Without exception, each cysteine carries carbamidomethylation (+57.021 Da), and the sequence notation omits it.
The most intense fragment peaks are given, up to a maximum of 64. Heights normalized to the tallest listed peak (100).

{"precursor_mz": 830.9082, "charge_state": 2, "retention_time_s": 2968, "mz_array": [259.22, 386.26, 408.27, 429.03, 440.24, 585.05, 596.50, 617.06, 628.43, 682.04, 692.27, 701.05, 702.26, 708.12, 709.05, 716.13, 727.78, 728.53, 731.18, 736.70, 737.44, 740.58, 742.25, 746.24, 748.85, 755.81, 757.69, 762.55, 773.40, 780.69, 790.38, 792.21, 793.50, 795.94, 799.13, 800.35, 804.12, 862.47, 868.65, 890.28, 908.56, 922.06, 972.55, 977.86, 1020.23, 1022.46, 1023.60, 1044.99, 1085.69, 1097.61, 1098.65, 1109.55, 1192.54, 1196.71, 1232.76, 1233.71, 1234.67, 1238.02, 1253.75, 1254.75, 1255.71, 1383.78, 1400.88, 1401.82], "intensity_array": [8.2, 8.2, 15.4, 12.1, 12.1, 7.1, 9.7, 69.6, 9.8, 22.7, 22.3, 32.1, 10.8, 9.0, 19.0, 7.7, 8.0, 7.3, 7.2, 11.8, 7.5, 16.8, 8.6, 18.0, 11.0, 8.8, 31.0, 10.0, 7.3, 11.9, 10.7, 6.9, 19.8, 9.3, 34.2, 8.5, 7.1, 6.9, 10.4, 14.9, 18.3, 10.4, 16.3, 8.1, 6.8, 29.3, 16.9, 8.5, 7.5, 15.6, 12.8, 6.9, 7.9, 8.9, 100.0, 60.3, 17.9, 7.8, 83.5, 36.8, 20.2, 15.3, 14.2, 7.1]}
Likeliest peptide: AVEEPLNDTKGVM[+15.9949]LE
Assignment confidence: almost certain
PTMs: oxidation on M13
Molecular formula: C70H117N17O27S
Calculated monoisotopic mass: 1659.8026 Da
Share of listed intensity explained: 54%
From protein: Leukocyte surface antigen CD47 (CD47, A0A8V0XHV1)
Position in protein: 318-332
Neutral mass: 1659.802 Da
Residues the ladder does not order: A1-V2, P5-L6, T9-K10, G11-V12
Fragment annotation:
y3 408.27
y11^2 617.06
b13^2 701.05
y13^2 746.24
b14^2 757.69
y7 793.50
y8 908.56
y9 1022.46
y9 iso1 1023.60
b10 1097.61
b10 iso1 1098.65
y11 1232.76
y11 iso1 1233.71
b12 1253.75
b12 iso1 1254.75
b13-17 1383.78
b13 1400.88
b13 iso1 1401.82

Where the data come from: Sample source (organism): Gallus gallus. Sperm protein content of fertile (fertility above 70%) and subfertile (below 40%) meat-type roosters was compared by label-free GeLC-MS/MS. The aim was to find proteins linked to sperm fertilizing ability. Conditions of this sample: material: spermatozoa. The peptides come from proteins digested with trypsin. Source instrument: LTQ Orbitrap Velos. Fragments were measured at unit resolution, so match them within 0.5 m/z.